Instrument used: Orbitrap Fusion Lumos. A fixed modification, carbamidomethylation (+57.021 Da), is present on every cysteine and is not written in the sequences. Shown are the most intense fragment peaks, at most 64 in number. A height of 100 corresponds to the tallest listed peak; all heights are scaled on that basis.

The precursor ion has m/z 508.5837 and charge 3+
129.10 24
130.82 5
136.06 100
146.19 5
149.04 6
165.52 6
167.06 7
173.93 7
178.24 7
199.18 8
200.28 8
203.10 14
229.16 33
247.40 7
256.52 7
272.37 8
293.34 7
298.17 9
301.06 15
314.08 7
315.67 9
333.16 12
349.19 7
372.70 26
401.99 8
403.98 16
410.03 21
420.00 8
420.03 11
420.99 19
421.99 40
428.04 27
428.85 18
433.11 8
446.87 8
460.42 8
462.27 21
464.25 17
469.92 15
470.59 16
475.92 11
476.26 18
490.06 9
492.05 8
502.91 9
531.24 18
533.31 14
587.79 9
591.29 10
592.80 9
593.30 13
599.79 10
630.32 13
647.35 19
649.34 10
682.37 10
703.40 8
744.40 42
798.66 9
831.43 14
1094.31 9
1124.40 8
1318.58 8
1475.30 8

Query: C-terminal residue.
Arginine, written R.

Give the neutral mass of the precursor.
Applying (m/z − 1.00728) × 3 yields 1522.729 Da.

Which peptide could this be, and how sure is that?
KLS[Phospho]FHSPNASSIR, 0.95

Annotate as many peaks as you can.
744.40: y7; 372.70: y7^2+; 462.27: y4; 647.35: y6; 476.26: prec-98^3+ iso1; 831.43: y8; 533.31: y5; 630.32: y6-17; 593.30: y11-98^2+ iso1; 475.92: prec-98^3+; 682.37: b6-98; 649.34: y12-98^2+; 502.91: prec-17^3+; 298.17: b5-98^2+; 592.80: y11-98^2+

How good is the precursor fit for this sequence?
Theory gives m/z 508.5837; the error is then 0.0 ppm.

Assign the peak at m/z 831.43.
Identity of m/z 831.43: y8 - the last 8 residues (SPNASSIR), charge 1+.

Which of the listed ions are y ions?
y4, y5, y6, y7 and y8.